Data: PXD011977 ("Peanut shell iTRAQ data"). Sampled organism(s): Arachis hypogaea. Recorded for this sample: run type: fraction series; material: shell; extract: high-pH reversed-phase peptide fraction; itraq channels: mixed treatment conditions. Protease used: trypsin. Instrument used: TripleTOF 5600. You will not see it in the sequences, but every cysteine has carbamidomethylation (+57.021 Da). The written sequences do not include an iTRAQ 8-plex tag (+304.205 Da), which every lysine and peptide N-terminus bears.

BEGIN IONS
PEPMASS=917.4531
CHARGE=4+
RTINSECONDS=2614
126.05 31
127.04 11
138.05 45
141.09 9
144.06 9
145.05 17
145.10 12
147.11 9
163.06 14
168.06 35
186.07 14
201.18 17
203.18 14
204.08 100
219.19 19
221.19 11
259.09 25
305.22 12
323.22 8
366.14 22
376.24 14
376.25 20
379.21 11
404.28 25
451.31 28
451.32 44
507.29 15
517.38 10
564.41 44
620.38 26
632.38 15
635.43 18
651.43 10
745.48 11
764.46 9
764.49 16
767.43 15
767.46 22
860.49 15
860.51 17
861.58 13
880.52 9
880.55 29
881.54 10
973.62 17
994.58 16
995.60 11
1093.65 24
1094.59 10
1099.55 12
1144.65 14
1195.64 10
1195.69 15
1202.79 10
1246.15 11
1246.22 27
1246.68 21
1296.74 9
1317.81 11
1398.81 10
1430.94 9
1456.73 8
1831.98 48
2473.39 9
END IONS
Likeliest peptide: none found
Neutral mass: 3665.783 Da